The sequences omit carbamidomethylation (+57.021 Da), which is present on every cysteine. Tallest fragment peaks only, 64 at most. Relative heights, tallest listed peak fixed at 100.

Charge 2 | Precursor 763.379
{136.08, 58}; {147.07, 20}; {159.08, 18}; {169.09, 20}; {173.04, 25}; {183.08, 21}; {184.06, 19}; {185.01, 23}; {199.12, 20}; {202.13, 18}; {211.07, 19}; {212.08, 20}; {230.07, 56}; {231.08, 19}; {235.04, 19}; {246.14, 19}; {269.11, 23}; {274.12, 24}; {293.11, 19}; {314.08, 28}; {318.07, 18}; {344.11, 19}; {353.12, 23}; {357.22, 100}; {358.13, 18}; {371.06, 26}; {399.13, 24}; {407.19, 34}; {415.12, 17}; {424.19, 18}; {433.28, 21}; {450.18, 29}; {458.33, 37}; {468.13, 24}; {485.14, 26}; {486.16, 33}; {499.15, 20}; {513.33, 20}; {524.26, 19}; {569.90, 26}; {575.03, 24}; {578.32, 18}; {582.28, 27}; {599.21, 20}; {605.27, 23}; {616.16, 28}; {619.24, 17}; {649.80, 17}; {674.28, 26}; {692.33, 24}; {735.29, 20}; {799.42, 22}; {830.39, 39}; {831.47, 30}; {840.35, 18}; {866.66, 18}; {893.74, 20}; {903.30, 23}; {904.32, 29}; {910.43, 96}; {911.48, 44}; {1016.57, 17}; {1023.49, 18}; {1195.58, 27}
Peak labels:
y1 147.07
y3 357.22
y4 458.33
y5 605.27
y6 692.33
y8 910.43
y9 1023.49
y10(2+) 569.90
y11 1195.58
b2 230.07
b6 616.16
b2-H2O 212.08
b3-NH3 314.08
b4-NH3 371.06
b5-H2O 485.14
b5-NH3 486.16
b6-NH3 599.21
b9-H2O 903.30
b9-NH3 904.32
a2 202.13
a7 735.29
y3 isotope 358.13
y8 isotope 911.48
Best hit: NDTGDIFASFTPIK, 99%
Chemical formula: C69H104N16O23; Calculated mass: 1524.7460 Da; Intensity explained: 45%; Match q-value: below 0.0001; Source protein: FAD dependent oxidoreductase (Tery_0494, Q118X4); Residues whose order the peaks leave open: N1-D2, F7-A8, P12-I13

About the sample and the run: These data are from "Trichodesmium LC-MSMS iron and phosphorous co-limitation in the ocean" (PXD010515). Sampled organism(s): Trichodesmium erythraeum IMS101. Sample details: strain: IMS101. Enzyme used for proteolysis: trypsin. Data were collected on Orbitrap Fusion. MS2 resolution: low (0.5 m/z tolerance).